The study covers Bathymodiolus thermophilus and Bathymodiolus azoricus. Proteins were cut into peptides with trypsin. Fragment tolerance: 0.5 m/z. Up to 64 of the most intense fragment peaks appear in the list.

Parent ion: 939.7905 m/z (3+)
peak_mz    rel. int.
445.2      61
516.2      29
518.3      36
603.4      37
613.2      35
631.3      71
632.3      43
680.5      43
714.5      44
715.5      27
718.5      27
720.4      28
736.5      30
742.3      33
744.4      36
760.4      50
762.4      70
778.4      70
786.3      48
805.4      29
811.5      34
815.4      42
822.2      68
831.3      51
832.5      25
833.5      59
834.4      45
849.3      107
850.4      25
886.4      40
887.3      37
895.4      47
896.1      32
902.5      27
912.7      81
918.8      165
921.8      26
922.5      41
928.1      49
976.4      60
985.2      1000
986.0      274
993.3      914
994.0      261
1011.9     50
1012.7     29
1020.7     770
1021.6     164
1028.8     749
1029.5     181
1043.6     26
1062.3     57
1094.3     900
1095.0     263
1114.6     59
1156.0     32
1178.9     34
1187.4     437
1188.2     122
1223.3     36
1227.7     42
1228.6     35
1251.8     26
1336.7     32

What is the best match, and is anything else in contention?
LSDEWM[+15.9949]APTQGTDAALAMTMGHIILK (very high, 98%)

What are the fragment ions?
mz,ion
985.2,y19^2
1094.3,y21^2
1020.7,y20^2
1187.4,y22^2
1029.5,b9-18
849.3,b7
912.7,y8
631.3,b5
778.4,b6
445.2,b4
1114.6,y10
831.3,b7-18
680.5,y6
1227.7,y11
1228.6,y11+i
811.5,y7
1043.6,y9
1251.8,y23^2
850.4,b7+i
832.5,b7-18+i

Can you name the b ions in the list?
b4, b5, b6 and b7.

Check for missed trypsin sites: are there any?
No missed cleavages.

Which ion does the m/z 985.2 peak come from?
m/z: 985.2 | Ion: y19^2 | Description: the last 19 residues (PTQGTDAALAMTMGHIILK), charge 2+